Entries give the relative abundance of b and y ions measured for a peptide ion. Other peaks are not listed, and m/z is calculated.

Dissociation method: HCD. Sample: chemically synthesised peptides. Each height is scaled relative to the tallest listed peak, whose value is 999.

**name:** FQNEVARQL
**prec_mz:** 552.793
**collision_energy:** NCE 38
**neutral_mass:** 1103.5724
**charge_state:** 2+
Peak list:
132.102 , 19 y1
260.160 , 35 y2
276.134 , 251 b2
390.177 , 43 b3
416.262 , 106 y3
487.299 , 373 y4
519.220 , 21 b4
586.367 , 368 y5
715.410 , 249 y6
829.453 , 999 y7
845.426 , 19 b7
957.511 , 63 y8
//

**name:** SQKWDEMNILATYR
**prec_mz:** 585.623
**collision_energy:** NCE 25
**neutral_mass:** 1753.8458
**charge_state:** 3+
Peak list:
175.119 , 50 y1
216.098 , 80 b2
255.637 , 10 y4^2+
312.179 , 54 y5^2+
338.182 , 37 y2
344.193 , 26 b3
368.721 , 10 y6^2+
387.674 , 12 b6^2+
425.743 , 10 y7^2+
439.230 , 208 y3
453.195 , 19 b7^2+
510.216 , 243 b8^2+
510.267 , 906 y4
530.272 , 20 b4
566.758 , 129 b9^2+
623.351 , 999 y5
645.299 , 32 b5
736.435 , 147 y6
770.385 , 51 y12^2+
774.342 , 101 b6
850.478 , 113 y7
905.382 , 70 b7
1019.425 , 234 b8
1132.509 , 83 b9
//

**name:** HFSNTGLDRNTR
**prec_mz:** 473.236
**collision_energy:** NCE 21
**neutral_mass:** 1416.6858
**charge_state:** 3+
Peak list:
175.119 , 8 y1
273.659 , 84 y4^2+
285.135 , 224 b2
416.225 , 5 y7^2+
466.749 , 8 y8^2+
486.210 , 6 b4
514.749 , 15 b9^2+
523.771 , 36 y9^2+
567.286 , 843 y10^2+
571.771 , 6 b10^2+
622.294 , 19 b11^2+
640.821 , 999 y11^2+
644.279 , 34 b6
872.390 , 32 b8
//

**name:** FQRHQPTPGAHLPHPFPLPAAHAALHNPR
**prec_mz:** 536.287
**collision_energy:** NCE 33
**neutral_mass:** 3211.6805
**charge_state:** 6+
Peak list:
175.119 , 107 y1
262.140 , 43 y4^2+
272.172 , 164 y2
276.134 , 18 b2
285.151 , 20 b4^2+
305.835 , 54 y8^3+
318.682 , 14 y5^2+
329.514 , 18 y9^3+
349.180 , 268 b5^2+
385.544 , 215 y11^3+
386.215 , 188 y3
389.720 , 63 y7^2+
397.706 , 57 b6^2+
419.879 , 44 b11^3+
423.239 , 13 y12^3+
432.235 , 54 b3
448.230 , 289 b7^2+
455.590 , 21 y13^3+
457.574 , 42 b12^3+
458.249 , 258 y8^2+
489.925 , 15 b13^3+
493.768 , 168 y9^2+
504.613 , 24 y14^3+
523.274 , 176 y4
525.267 , 46 b9^2+
529.286 , 133 y10^2+
535.611 , 400 b14^3+
560.786 , 93 b10^2+
567.962 , 40 b15^3+
569.294 , 210 b4
577.812 , 999 y11^2+
616.985 , 209 b16^3+
629.315 , 152 b11^2+
634.355 , 55 y12^2+
636.358 , 114 y5
649.336 , 28 b17^3+
682.881 , 243 y13^2+
685.857 , 131 b12^2+
687.031 , 43 b18^3+
697.353 , 161 b5
707.395 , 218 y6
734.384 , 41 b13^2+
756.415 , 35 y14^2+
773.419 , 27 y22^3+
778.432 , 238 y7
794.406 , 29 b6
802.913 , 102 b14^2+
804.942 , 51 y15^2+
851.440 , 19 b15^2+
895.453 , 36 b7
915.491 , 70 y8
924.974 , 27 b16^2+
986.528 , 22 y9
1154.618 , 45 y11
//

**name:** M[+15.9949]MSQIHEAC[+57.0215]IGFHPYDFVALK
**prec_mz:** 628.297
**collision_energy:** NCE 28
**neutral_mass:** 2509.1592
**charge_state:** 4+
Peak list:
147.113 , 207 y1
260.197 , 128 y2
279.083 , 147 b2
331.234 , 39 y3
372.662 , 26 b6^2+
437.183 , 31 b7^2+
476.761 , 474 y8^2+
545.290 , 95 y9^2+
577.371 , 38 y5
618.824 , 69 y10^2+
635.310 , 158 y16^3+
637.770 , 34 b11^2+
647.335 , 266 y11^2+
673.005 , 215 y17^3+
703.877 , 161 y12^2+
715.691 , 35 y18^3+
744.702 , 999 y19^3+
783.892 , 161 y13^2+
788.382 , 266 y20^3+
819.411 , 269 y14^2+
855.461 , 82 y7
883.932 , 241 y15^2+
952.514 , 527 y8
967.405 , 34 b16^2+
1009.004 , 35 y17^2+
1040.939 , 35 b17^2+
1089.573 , 33 y9
1125.992 , 27 b19^2+
//

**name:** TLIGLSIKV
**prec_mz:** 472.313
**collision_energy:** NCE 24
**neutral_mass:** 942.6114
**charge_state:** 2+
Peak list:
118.086 , 17 y1
215.139 , 588 b2
246.181 , 62 y2
328.223 , 72 b3
359.265 , 17 y3
365.247 , 111 y7^2+
385.245 , 29 b4
413.773 , 24 b8^2+
421.789 , 16 y8^2+
446.297 , 66 y4
498.329 , 20 b5
559.381 , 45 y5
585.361 , 10 b6
616.403 , 462 y6
698.445 , 14 b7
729.487 , 999 y7
826.540 , 9 b8
842.571 , 24 y8
//

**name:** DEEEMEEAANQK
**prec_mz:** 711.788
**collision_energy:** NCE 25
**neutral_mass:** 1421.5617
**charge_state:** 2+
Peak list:
147.113 , 148 y1
245.077 , 757 b2
275.171 , 163 y2
374.119 , 660 b3
389.214 , 594 y3
460.251 , 432 y4
503.162 , 636 b4
531.289 , 460 y5
589.753 , 128 y10^2+
634.202 , 96 b5
660.331 , 714 y6
763.245 , 132 b6
789.374 , 875 y7
920.414 , 999 y8
963.325 , 145 b8
1034.362 , 160 b9
1049.457 , 669 y9
1178.499 , 399 y10
//

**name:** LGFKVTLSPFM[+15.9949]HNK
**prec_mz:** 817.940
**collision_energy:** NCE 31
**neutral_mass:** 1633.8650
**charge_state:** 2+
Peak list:
147.113 , 119 y1
171.113 , 68 b2
261.156 , 300 y2
318.181 , 187 b3
398.215 , 319 y3
446.276 , 398 b4
545.250 , 132 y4
545.345 , 837 b5
646.392 , 220 b6
659.353 , 260 y11^2+
692.318 , 91 y5
732.887 , 92 y12^2+
744.887 , 107 b13^2+
759.476 , 331 b7
761.398 , 236 y13^2+
789.371 , 760 y6
846.508 , 304 b8
876.403 , 777 y7
989.487 , 367 y8
1090.535 , 999 y9
1189.603 , 739 y10
1237.665 , 102 b11
1317.698 , 50 y11
1374.724 , 51 b12
//